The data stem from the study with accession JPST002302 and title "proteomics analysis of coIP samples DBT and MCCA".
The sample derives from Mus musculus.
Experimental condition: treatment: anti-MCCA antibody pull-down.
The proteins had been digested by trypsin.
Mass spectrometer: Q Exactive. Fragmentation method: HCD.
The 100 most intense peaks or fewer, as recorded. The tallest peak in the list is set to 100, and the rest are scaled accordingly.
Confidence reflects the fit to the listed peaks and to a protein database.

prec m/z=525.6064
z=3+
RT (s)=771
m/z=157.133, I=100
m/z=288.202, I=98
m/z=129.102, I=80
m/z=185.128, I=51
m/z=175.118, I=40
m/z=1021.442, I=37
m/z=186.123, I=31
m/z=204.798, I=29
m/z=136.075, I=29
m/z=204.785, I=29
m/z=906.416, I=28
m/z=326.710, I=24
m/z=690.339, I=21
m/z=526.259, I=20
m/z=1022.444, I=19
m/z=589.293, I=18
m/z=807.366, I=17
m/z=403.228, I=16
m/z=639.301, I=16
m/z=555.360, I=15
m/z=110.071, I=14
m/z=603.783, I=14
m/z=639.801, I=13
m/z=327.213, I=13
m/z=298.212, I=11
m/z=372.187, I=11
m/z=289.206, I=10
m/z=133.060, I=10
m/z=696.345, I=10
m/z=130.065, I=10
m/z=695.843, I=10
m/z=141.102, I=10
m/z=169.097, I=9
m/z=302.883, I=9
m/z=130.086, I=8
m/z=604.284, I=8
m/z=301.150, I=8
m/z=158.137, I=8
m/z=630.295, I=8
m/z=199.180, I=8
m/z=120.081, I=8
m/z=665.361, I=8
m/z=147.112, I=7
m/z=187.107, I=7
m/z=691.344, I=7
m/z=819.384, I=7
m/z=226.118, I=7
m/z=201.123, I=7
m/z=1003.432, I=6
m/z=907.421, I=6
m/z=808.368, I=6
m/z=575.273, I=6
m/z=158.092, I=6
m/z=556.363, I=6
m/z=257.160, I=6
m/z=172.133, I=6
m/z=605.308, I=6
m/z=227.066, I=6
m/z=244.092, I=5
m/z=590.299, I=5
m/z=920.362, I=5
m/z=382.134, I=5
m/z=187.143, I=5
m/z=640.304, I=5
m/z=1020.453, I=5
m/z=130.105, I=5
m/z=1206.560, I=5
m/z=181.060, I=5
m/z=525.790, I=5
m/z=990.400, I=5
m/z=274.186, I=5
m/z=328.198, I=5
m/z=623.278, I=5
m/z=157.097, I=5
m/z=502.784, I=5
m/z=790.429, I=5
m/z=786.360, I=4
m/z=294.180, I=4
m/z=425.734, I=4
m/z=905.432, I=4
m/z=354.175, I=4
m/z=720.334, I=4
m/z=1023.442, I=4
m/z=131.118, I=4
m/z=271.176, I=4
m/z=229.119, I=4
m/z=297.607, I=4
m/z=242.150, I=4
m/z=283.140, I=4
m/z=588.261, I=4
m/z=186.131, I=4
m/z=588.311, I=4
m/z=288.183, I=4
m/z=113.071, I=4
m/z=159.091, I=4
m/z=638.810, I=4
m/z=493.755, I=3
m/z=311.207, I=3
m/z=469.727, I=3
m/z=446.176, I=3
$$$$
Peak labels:
157.13,a2
158.09,y1-NH3
158.14,a2 iso1
175.12,y1
185.13,b2
186.12,GK internal
186.13,b2 iso1
201.12,N[Deamidated]I-CO internal
229.12,N[Deamidated]I internal
242.15,LAG internal
257.16,AGK internal
271.18,y2-NH3
288.20,y2
289.21,y2 iso1
298.21,b3
301.15,GKD internal
372.19,AGKD internal
403.23,y3
493.76,b10^2
575.27,y10^2
589.29,y5
590.30,y5 iso1
603.78,y11^2
604.28,y11^2 iso1
630.30,y12-H2O^2
639.30,y12^2
639.80,y12^2 iso1
640.30,y12^2 iso2
690.34,y6
691.34,y6 iso1
695.84,y13^2
696.35,y13^2 iso1
819.38,y7
906.42,y8
907.42,y8 iso1
1003.43,y9-H2O
1021.44,y9
1022.44,y9 iso1
1023.44,y9 iso2
1206.56,y11
Peptide call: ALLAGKDSETGEN[Deamidated]IR, 0.99
Mods: deamidation on N13
Monoisotopic mass: 1573.7948 Da
Share of listed intensity explained: 55%
Bonds covered: 12 of 14
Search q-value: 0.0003
Source protein: Stress-70 protein, mitochondrial (Hspa9, P38647)
Protein positions: 620-634
Neutral mass: 1573.797 Da